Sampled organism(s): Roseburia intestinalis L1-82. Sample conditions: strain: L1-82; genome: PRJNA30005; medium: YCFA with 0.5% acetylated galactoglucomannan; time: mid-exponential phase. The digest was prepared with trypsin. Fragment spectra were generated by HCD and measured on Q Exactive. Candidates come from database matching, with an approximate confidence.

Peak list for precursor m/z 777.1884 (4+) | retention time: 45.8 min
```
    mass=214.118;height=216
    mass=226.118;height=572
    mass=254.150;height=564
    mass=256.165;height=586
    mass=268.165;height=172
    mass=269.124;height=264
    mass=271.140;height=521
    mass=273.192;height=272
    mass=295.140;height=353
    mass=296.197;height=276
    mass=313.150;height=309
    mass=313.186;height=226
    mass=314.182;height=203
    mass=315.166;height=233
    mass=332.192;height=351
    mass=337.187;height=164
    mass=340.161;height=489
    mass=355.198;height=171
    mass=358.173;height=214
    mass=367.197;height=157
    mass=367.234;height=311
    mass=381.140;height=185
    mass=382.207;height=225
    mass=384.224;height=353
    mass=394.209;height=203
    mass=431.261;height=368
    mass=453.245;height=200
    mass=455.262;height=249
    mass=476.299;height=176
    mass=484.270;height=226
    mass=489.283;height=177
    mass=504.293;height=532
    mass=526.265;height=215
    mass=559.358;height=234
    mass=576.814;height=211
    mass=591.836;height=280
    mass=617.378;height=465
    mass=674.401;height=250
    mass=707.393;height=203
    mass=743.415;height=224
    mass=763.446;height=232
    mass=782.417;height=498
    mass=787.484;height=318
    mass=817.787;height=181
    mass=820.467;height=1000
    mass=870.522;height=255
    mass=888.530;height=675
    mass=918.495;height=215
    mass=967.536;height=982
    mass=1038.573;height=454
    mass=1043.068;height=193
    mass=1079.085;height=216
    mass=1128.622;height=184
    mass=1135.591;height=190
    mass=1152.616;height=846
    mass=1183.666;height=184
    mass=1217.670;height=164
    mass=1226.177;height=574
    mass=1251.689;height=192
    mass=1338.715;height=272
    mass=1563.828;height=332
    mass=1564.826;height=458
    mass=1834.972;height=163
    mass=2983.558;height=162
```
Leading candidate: AIAQASIPVVAHLGLTPQSVNAFGGFKVQGK
Probability correct: 99%
Runners-up: none close
Mods: none
Chemical formula: C142H229N39O39
Calculated monoisotopic mass: 3104.7135 Da
Mass error: +3.5 ppm
Taxon: Roseburia intestinalis
Neutral mass: 3104.724 Da
Residues the ladder does not order: A1-A3, S6-I7, P8-A11, H12-L13, G14-T16, P17-Q18, G25-F26, Q29-K31
Assignments:
- 214.12: VN internal
- 226.12: PQ internal
- 256.17: b3+
- 271.14: AQA internal
- 295.14: PQS-H2O internal
- 296.20: PVV internal
- 313.15: PQS internal
- 313.19: IAQ internal
- 314.18: y3-H2O+
- 315.17: y3-NH3+
- 332.19: y3+
- 358.17: AQAS internal
- 367.20: b4-NH3+
- 367.23: PVVA internal
- 384.22: b4+
- 431.26: y4+
- 455.26: b5+
- 484.27: y9++
- 504.29: PVVAH internal
- 526.27: PQSVN internal
- 559.36: y5+
- 576.81: y11++
- 617.38: PVVAHL internal
- 763.45: y7+
- 782.42: y15++
- 817.79: y24+++
- 820.47: y8+
- 967.54: y9+
- 1038.57: y10+
- 1043.07: y20++
- 1135.59: y11-NH3+
- 1152.62: y11+
- 1217.67: y24-NH3++
- 1226.18: y24++
- 1251.69: y12+
- 1338.72: y13+
- 1563.83: y15+
- 1564.83: y15+ iso1
- 1834.97: y18+